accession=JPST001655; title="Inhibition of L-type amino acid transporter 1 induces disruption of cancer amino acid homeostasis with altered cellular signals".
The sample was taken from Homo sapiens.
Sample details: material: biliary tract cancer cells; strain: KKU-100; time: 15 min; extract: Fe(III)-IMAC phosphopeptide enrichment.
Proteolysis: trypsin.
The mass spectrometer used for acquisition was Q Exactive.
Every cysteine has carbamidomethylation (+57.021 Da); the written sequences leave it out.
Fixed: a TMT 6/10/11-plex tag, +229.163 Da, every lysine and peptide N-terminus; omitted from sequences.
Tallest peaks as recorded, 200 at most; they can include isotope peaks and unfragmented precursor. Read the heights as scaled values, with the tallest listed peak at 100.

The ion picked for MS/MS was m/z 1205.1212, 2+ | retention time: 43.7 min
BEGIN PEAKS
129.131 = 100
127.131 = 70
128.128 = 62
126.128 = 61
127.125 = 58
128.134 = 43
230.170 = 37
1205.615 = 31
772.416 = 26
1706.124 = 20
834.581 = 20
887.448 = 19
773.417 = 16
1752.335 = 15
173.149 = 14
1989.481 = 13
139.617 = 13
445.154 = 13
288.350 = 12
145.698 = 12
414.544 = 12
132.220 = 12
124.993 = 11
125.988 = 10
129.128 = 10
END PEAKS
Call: RAAEDDEDDDVDTKK
Estimated probability: 60%
Precursor neutral mass: 2408.228 Da
Labelled peaks: 129.131: reporter; 127.131: reporter; 128.128: reporter; 126.128: reporter; 127.125: reporter; 128.134: reporter; 230.170: whole tag; 772.416: b5; 834.581: y3; 887.448: b6; 773.417: b5+i; 445.154: internal-DDDV; 129.128: reporter